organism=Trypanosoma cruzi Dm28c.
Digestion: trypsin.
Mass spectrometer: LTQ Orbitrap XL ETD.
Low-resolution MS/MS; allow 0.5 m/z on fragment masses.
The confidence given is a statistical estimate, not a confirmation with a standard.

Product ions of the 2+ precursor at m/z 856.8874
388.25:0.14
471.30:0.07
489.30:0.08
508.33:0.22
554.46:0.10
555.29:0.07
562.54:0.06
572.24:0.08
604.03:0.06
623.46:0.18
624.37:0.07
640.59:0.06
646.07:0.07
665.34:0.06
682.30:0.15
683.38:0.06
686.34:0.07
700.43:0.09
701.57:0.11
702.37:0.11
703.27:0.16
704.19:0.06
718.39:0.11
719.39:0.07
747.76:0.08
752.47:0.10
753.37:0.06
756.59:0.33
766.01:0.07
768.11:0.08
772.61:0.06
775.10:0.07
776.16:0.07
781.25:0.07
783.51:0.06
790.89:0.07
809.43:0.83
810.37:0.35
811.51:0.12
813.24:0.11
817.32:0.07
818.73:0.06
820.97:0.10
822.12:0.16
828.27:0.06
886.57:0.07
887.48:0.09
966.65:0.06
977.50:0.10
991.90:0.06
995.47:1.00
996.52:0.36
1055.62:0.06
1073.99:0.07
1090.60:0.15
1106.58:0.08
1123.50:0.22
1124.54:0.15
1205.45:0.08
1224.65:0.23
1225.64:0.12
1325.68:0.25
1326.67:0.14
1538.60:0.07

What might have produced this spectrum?
NSWTTQWGEDGYIR (prob. 99%)

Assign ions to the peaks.
y8 (995.47); y7 (809.43); y8 isotope (996.52); y7 isotope (810.37); y12++ (756.59); y11 (1325.68); y10 (1224.65); y4 (508.33); y9 (1123.50); y5 (623.46); b9 (1090.60); y9 isotope (1124.54); y11 isotope (1326.67); b3 (388.25); y10 isotope (1225.64); b6 (718.39); y8-H2O (977.50); y6 (752.47); b6-H2O (700.43); b7-NH3 (887.48); b4 (489.30); y9-NH3 (1106.58); b5-H2O (572.24); b10 (1205.45); y13-H2O++ (790.89); b7-H2O (886.57); y5 isotope (624.37); b13 (1538.60); b4-H2O (471.30); y6 isotope (753.37)

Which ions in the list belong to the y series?
y4, y5, y6, y7, y8, y9, y10, y11 and y12.